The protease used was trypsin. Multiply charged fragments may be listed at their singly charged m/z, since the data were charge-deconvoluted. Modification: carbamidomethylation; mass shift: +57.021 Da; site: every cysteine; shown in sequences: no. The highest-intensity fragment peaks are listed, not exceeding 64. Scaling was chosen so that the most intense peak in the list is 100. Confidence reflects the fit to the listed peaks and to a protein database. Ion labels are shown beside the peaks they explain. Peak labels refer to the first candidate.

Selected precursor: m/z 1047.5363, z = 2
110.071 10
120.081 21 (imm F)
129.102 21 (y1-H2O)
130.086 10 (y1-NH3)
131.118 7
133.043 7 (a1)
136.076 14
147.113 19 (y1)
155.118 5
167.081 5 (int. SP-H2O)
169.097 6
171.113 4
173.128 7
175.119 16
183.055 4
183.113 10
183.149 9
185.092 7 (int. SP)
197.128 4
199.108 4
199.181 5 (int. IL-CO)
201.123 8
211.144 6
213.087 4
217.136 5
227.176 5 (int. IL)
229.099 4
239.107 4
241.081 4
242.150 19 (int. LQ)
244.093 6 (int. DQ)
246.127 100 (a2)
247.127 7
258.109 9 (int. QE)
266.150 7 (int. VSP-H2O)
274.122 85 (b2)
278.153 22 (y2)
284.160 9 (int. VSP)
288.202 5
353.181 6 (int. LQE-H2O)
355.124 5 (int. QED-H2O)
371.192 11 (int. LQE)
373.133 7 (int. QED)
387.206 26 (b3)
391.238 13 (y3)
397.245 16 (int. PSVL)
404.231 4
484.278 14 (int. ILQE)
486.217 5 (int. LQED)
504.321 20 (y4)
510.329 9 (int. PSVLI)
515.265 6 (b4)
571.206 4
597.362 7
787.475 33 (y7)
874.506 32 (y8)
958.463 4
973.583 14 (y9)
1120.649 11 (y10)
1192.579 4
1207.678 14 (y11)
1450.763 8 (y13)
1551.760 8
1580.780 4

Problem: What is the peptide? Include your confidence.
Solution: CILQEDQSFVSPSVLIMK (99%)

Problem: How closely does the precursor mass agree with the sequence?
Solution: The error is +2.1 ppm relative to the theoretical m/z of 1047.5341.

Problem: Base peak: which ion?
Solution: The ion a2 gives the peak at m/z 246.127; it corresponds to the first 2 residues (CI), charge 1+, minus CO.

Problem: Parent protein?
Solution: HEAT repeat-containing protein 1 (LOC118273315, A0A9R0DAE5, Spodoptera frugiperda), residues 1041 to 1058; it is shared, with other genes numbering 1.